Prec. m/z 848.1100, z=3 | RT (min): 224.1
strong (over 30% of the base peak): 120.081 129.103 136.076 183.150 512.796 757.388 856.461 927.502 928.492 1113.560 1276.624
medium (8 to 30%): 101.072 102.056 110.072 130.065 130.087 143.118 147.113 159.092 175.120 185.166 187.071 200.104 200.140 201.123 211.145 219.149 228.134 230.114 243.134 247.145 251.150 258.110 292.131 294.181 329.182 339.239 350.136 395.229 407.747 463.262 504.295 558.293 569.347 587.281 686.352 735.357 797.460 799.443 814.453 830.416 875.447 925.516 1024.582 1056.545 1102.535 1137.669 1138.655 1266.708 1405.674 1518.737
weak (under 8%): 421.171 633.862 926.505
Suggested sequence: PIKPPTYQVLEYGEAVAQYTFK, 99%
Chemical formula: C121H180N26O34
Theoretical neutral mass: 2541.3155 Da
Precursor error: -2.9 ppm
Cleavages seen: 17 of 21
Source protein: Vinexin (SORBS3, O60504)
Residues: 445-466
Organism: Homo sapiens
Neutral mass: 2541.308 Da
Order not fixed by the main ion series: P1-I2, P4-Y7
Fragment ions:
m/z 147.113: y1
m/z 294.181: y2
m/z 395.229: y3
m/z 558.293: y4
m/z 686.352: y5
m/z 757.388: y6
m/z 856.461: y7
m/z 927.502: y8
m/z 1056.545: y9
m/z 1113.560: y10
m/z 1276.624: y11
m/z 1405.674: y12
m/z 1518.737: y13
m/z 211.145: b2
m/z 339.239: b3
m/z 797.460: b7
m/z 925.516: b8
m/z 463.262: b8++
m/z 1024.582: b9
m/z 512.796: b9++
m/z 1137.669: b10
m/z 1266.708: b11
m/z 633.862: b11++
m/z 129.103: y1-H2O
m/z 130.087: y1-NH3
m/z 183.150: a2
m/z 187.071: internal GE
m/z 200.104: internal AQ
m/z 200.140: internal QV-CO
m/z 228.134: internal QV
m/z 243.134: internal LE
m/z 258.110: internal GEA
m/z 292.131: internal YQ
m/z 350.136: internal EYG
m/z 421.171: internal YGEA
m/z 587.281: internal PPTYQ
m/z 101.072: immonium Q
m/z 102.056: immonium E
m/z 120.081: immonium F
m/z 136.076: immonium Y

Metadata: Sample origin: Homo sapiens. Experimental condition: material: cells; extract: HLA class I bound peptides (immunoprecipitation); fraction: SCX fraction 3. Fragmentation was done with HCD.